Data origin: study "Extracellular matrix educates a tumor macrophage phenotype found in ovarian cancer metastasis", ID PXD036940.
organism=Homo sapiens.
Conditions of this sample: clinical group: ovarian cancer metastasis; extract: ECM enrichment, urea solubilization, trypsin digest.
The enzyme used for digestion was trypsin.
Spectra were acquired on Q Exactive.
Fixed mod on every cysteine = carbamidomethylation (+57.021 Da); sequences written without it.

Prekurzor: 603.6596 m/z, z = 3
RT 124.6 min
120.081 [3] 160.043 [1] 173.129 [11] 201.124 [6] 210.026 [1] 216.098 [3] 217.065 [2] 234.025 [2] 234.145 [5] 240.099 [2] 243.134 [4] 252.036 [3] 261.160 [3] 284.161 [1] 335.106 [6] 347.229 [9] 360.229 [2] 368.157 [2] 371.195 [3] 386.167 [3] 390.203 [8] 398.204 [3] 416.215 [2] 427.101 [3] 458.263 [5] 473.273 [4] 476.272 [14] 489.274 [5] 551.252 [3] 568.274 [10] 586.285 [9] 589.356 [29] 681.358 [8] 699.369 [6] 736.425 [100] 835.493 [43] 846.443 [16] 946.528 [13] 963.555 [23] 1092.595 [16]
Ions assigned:
ion	m/z
y2 +SK	234.145
y3 +L	347.229
y4 +E	476.272
y5 +L	589.356
y6 +F	736.425
y7 +V	835.493
y8 +Q	963.555
y9 +E	1092.595
b2 +SL	201.124
b4 +SQ	416.215
y4-18	458.263
y8-17	946.528
y8-18^2+	473.273
b4-18	398.204
b6-18	586.285
b7-18	699.369
a2	173.129
internal-SQ	216.098
internal-LE	243.134
internal-FL	261.160
internal-VFL	360.229
internal-LEQ	371.195
internal-FLE	390.203
internal-VFLE	489.274
immonium F	120.081
Likeliest peptide: SLSQSTLEQVFLELSK (confidence 99%)
Modified residues: none
Formula: C80H133N19O28
Theoretical neutral mass: 1807.9567 Da
Precursor mass error: +0.1 ppm
Share of listed intensity explained: 83%
Backbone bonds with an ion: 10 of 15
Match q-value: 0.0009
Observed mass: 1807.957 Da